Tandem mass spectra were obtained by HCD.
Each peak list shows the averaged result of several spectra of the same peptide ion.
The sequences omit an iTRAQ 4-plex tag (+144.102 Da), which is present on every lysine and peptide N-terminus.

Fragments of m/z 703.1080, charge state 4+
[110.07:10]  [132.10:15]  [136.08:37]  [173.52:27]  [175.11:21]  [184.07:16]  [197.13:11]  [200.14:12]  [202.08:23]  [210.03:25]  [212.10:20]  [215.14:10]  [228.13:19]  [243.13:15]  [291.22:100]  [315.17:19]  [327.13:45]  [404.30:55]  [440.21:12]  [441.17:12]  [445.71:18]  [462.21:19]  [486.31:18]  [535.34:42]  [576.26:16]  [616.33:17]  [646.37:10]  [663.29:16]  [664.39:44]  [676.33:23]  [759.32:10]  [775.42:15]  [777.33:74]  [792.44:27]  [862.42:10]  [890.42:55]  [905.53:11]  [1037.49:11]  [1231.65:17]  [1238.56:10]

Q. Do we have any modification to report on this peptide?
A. Modifications to report: none.

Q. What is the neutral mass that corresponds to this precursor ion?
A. Result 2808.403 Da; calc: (m/z − 1.00728) × 4.

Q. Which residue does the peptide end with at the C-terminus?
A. K = lysine.

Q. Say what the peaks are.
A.
184.07,int. NS-H2O
200.14,int. NL-CO
202.08,int. NS
212.10,int. NP
228.13,int. NL
291.22,y1
315.17,int. SNL
327.13,int. PND
404.30,y2
440.21,int. PNDL
441.17,int. NPND
462.21,b3
535.34,y3
576.26,b4
616.33,y9++
646.37,y4-H2O
663.29,b5
664.39,y4
759.32,b6-H2O
775.42,y5-NH3
777.33,b6
792.44,y5
862.42,a7
890.42,b7
905.53,y6
1037.49,b8
1231.65,y9
1238.56,b10

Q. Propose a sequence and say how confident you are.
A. AMDNSNLFSNLINPNDLQEMIK (confidence 99%)

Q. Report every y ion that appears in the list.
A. y1, y2, y3, y4, y5, y6 and y9.

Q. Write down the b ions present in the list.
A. b3, b4, b5, b6, b7, b8 and b10.

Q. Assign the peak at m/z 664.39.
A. The ion y4 accounts for m/z 664.39: the last 4 residues (EMIK), charge 1+.